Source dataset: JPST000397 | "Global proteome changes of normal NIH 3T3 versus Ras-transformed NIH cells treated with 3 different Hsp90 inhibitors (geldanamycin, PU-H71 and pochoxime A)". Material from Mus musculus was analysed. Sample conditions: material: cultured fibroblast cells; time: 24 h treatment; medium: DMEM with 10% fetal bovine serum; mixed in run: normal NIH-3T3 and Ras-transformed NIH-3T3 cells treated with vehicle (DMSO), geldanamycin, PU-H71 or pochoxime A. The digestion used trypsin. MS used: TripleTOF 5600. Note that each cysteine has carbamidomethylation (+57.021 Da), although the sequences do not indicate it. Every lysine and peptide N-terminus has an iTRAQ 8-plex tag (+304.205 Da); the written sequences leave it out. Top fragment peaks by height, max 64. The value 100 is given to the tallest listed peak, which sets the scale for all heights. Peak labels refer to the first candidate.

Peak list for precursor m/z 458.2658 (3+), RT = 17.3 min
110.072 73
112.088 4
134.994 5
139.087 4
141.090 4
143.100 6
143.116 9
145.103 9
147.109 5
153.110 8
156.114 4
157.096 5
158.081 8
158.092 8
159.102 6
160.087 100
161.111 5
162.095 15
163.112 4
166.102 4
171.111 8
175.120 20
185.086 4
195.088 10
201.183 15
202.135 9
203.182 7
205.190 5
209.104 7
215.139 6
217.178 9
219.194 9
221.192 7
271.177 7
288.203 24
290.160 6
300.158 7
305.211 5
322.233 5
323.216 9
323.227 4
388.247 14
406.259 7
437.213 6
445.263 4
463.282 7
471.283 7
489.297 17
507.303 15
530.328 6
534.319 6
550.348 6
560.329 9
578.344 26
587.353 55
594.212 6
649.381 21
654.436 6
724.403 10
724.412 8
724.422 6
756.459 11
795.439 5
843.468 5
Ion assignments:
110.072,imm. H
112.088,imm. R-NH3
143.116,GL-CO internal
158.092,y1-NH3
171.111,GL internal
175.120,y1
195.088,HG internal
209.104,AH internal
271.177,y2-NH3
288.203,y2
305.211,intact tag
406.259,b1
437.213,HGLE internal
489.297,b2-H2O
507.303,b2
530.328,y4
550.348,a3
560.329,b3-H2O
578.344,b3
587.353,y5
649.381,b4
724.412,y6
795.439,y7
843.468,b6
First choice: TTAAHGLELR, 0.99
Modified residues: only the fixed ones
Elemental formula: C52[13C]7H101N18[15N]O18
Mass error: -1.6 ppm
Share of listed intensity explained: 49%
Bonds covered: 8 of 9
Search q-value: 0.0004
Species: Mus musculus
Order not fixed by the main ion series: L7-E8